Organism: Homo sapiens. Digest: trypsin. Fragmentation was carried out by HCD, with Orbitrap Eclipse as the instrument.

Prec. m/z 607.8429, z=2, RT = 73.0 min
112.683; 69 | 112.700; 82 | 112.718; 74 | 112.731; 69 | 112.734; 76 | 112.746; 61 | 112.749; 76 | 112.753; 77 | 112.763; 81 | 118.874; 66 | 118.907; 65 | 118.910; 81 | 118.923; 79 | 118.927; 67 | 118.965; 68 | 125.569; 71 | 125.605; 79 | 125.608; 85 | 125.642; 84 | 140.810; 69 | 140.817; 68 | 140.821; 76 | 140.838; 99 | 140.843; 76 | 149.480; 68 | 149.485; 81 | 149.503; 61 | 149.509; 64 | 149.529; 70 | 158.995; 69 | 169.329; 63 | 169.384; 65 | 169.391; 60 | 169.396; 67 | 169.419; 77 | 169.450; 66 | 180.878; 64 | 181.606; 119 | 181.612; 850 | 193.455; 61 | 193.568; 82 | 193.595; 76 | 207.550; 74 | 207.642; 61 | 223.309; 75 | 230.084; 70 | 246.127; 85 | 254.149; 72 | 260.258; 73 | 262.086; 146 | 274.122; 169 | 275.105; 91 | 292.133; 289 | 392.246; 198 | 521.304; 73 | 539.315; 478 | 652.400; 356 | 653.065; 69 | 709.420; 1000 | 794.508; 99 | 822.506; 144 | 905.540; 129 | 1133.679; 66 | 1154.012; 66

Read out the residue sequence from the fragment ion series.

A precursor at m/z 607.8429 with charge 2+ means a neutral mass of 1213.671 Da.

b ladder, starting at 1.007 for a proton, read from the N-terminus:
b1 392.246: +391.239 = S with the terminal +304.21
b2 539.315: +147.069 = F
b3 652.400: +113.085 = L/I
b4 709.420: +57.020 = G
b5 822.506: +113.086 = L/I
Step from the final b ion to the whole peptide (MH+ - H2O): 374.16 = an unresolved gap

Combined: [TMTpro]-SFLGL[374.16 Da]. These steps give only the mass of each gap. L = Leu or Ile.

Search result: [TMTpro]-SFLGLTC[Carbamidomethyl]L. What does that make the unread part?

374.16: TC[Carbamidomethyl]L, 374.162 by calculation
Its calculated mass is 1213.670 Da, and the precursor gives 1213.671.

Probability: 0.99
Peaks accounted for: y2-H2O = 274.122, y2 = 292.133, b1 = 392.246, b2-H2O = 521.304, b2 = 539.315, b3 = 652.400, b4 = 709.420, a5 = 794.508, b5 = 822.506, b6-H2O = 905.540